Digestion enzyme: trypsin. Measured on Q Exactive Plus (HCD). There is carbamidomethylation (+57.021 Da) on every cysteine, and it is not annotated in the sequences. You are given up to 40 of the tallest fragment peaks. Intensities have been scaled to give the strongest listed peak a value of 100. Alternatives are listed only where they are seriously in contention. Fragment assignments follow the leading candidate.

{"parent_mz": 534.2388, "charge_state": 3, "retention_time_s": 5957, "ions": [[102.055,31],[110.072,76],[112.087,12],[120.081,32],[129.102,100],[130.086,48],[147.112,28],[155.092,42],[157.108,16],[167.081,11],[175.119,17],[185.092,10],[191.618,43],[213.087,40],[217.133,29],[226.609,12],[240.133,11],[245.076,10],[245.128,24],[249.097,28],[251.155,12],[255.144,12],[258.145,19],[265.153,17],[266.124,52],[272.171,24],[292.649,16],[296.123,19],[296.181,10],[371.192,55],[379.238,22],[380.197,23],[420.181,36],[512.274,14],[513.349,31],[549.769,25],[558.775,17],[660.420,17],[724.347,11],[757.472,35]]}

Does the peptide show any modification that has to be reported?
The answer is yes: phosphorylation on S3.

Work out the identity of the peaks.
147.112 = y1; 157.108 = b2^2; 420.181 = b6^2; 129.102 = y1-18; 130.086 = y1-17; 258.145 = y2-18; 296.181 = b2-17; 191.618 = b3-98^2; 265.153 = b4-98^2; 371.192 = b6-98^2; 549.769 = b9-98^2; 102.055 = Imm-E; 112.087 = Imm-R-17; 120.081 = Imm-F

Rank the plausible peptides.
  RRS[Phospho]FPDIEDEEK - confident, 99%

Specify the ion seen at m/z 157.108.
Identity of m/z 157.108: b2^2 - the first 2 residues (RR), charge 2+.

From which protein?
Zinc finger protein 318 (ZNF318, Q5VUA4), residues 525 to 536.